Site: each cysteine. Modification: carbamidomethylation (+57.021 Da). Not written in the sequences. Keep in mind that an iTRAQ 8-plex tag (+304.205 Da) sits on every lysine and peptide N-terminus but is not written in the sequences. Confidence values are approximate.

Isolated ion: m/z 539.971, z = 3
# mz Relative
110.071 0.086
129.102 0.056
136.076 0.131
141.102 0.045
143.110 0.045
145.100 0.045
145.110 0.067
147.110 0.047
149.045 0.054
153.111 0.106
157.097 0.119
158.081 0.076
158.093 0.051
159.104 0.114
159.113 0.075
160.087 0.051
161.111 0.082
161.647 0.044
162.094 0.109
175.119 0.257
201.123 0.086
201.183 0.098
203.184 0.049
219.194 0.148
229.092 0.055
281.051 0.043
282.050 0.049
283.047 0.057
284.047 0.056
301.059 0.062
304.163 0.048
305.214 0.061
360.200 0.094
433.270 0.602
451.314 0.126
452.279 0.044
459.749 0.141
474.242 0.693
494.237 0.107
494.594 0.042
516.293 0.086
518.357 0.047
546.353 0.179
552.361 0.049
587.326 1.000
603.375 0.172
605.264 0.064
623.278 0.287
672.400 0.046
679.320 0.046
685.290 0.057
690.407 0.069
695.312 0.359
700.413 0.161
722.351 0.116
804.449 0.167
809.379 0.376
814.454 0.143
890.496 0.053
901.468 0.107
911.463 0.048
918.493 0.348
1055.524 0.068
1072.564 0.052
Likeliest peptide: QLGSNNLLNNAR - very high
Modifications: only the fixed ones | Molecular formula: C60[13C]7H116N23[15N]O22 | Theoretical neutral mass: 1616.8901 Da | Neutral mass: 1616.891 Da
Peak assignments: y1-17 at 158.093 | y1 at 175.119 | internal NN at 229.092 | intact tag at 305.214 | y3 at 360.200 | b1 at 433.270 | y4 at 474.242 | a2 at 518.357 | b2 at 546.353 | y5 at 587.326 | b3 at 603.375 | b4-18 at 672.400 | b4 at 690.407 | y6 at 700.413 | b5 at 804.449 | y7 at 814.454 | a6 at 890.496 | b6-17 at 901.468 | y8-17 at 911.463 | b6 at 918.493 | y10-17 at 1055.524 | y10 at 1072.564

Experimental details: Biological source: Phaeodactylum tricornutum. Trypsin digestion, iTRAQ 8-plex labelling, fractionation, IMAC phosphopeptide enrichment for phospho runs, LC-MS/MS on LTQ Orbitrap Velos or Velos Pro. Conditions of this sample: material: cells; fraction: fraction 4. Instrument: LTQ Orbitrap Velos.